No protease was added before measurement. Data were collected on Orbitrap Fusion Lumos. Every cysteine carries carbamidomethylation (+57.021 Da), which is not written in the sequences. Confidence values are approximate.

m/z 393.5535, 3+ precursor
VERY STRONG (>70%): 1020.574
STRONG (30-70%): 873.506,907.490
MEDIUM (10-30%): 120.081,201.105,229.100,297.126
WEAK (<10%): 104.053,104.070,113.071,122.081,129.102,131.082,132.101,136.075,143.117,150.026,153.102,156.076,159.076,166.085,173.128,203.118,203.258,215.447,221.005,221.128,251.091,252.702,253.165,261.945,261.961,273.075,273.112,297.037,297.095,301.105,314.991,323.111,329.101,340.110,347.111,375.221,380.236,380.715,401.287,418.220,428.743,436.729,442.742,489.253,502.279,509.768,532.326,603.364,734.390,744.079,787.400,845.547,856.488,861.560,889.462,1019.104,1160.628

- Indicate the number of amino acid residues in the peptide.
  10 amino acid residues.

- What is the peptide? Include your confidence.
  GTFNRAMLRL
Certainty: very strong, 99%
Not ruled out: none

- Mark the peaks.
  y8 = 1020.574, y7 = 873.506, immonium F = 120.081, a2 = 131.082, b2 = 159.076, y4 = 532.326, y5 = 603.364, y3 = 401.287, y7-NH3^2 = 428.743, y7-NH3 = 856.488, y6^2 = 380.236, immonium M = 104.053, internal-FNR = 418.220, y8-NH3^2 = 502.279, internal-FNRA = 489.253, y1 = 132.101

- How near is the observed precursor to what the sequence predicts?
  Computed m/z 393.5536, giving -0.3 ppm error.

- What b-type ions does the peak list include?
  b2.

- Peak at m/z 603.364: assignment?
  Identity of m/z 603.364: y5 - the last 5 residues (AMLRL), charge 1+.

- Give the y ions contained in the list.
  y1, y3, y4, y5, y6, y7 and y8.